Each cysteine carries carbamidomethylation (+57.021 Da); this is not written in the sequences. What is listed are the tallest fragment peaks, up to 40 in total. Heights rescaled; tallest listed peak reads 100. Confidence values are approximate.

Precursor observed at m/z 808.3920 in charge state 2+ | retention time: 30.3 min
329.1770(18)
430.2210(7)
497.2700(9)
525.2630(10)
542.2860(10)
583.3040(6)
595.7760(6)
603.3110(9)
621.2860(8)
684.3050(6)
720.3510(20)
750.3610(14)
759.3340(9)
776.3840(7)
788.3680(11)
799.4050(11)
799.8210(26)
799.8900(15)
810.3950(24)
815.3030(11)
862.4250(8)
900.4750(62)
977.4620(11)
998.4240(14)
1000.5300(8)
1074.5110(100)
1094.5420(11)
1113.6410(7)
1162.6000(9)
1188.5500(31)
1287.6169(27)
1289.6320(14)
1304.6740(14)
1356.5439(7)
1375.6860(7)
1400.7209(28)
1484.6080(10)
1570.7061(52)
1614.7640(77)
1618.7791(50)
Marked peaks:
862.43 y7
977.46 y8
1074.51 y9
1188.55 y10
1287.62 y11
1400.72 y12
329.18 b3
542.29 b5
525.26 b5-NH3
799.41 precursor-H2O++
799.89 precursor-NH3++
Peptide candidates:
#1 SQIVNPDLCDDVLK: 0.90
Formula: C68H114N18O25S
Calculated monoisotopic mass: 1614.7923 Da
Precursor mass error: -14.1 ppm
Share of listed intensity explained: 34%
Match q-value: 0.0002
Organism: Periconia digitata
Neutral mass: 1614.769 Da
Residues whose order the peaks leave open: S1-Q2, L8-K14

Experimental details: The specimen is from Periconia digitata. Sample conditions: strain: Y3 (CNCM I-4278); material: mycelium. Peptides were generated by digestion with trypsin. Source instrument: timsTOF Pro.